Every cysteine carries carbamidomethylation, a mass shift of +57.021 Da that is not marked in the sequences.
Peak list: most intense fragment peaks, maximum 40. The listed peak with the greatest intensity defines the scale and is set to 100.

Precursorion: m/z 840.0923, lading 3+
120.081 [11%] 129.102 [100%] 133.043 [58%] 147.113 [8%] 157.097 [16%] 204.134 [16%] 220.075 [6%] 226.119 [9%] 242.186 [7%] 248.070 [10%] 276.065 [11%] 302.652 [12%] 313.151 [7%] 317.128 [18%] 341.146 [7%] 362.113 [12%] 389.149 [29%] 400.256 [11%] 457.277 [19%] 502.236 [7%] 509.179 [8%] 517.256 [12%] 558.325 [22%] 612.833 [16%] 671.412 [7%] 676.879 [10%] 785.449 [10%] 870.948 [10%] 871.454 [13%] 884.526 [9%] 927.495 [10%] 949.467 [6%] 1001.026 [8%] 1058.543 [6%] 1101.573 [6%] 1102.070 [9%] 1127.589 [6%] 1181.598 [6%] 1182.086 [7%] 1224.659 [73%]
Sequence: GVCSNFLCDLKPGADVNITGPVGK, 99%
Monoisotopic mass: 2517.2356 Da
Explained intensity: 90%
Bond coverage: 15 of 23
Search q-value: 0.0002
Protein: Ferredoxin--NADP reductase, chloroplastic (LOC100844703, I1H1Z5)
Position in protein: 182-205
Species: Brachypodium distachyon
Order not shown by the fragments: G1-V2, S4-N5, C8-L10, P12-D15, P21-V22
Identified fragments:
120.081	immonium F
129.102	a2
133.043	immonium C(cam)
147.113	y1
157.097	b2
204.134	y2
220.075	internal-CS-28
226.119	internal-PGA
242.186	internal-LK
248.070	internal-CS
276.065	internal-CD
317.128	b3
341.146	internal-PGAD
362.113	internal-CSN
389.149	internal-LCD
400.256	y4
457.277	y5
502.236	internal-LCDL
509.179	internal-CSNF
558.325	y6
612.833	y13(2+)
671.412	y7
676.879	y14(2+)
785.449	y8
870.948	y17(2+)
871.454	y17(2+) iso1
884.526	y9
927.495	y18(2+)
1001.026	y19(2+)
1101.573	y21(2+)
1102.070	y21(2+) iso1
1224.659	y13

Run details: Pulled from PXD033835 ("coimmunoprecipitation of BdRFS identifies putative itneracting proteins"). Species of origin: Brachypodium distachyon. Digested with trypsin. Acquisition details: instrument Q Exactive HF, fragmentation HCD.